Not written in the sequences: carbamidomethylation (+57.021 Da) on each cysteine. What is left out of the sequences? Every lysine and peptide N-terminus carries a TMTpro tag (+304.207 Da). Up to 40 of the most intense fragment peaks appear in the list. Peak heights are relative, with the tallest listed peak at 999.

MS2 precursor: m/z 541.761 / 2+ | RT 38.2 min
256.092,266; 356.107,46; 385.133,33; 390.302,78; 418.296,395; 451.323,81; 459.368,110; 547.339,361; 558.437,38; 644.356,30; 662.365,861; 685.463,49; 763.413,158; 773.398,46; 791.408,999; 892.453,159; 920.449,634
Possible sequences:
#1 LEDEEGS (likely)
#2 IEDEEGS (long shot)
Measured neutral mass: 1081.507 Da
What each peak is for the leading candidate: a1 = 390.302, b1 = 418.296, b2 = 547.339, b3-H2O = 644.356, b3 = 662.365, a4 = 763.413, b4-H2O = 773.398, b4 = 791.408, a5 = 892.453, b5 = 920.449

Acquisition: The sample was sourced from Homo sapiens. Sample conditions: run type: fraction series; extract: whole proteome (no phospho-enrichment); tmt channels: vehicle (DMSO) or ALK inhibitor (AL1), monoculture or coculture with fibroblasts, 4 replicates each; fraction: 19. Cleaved with trypsin. Which instrument? Q Exactive.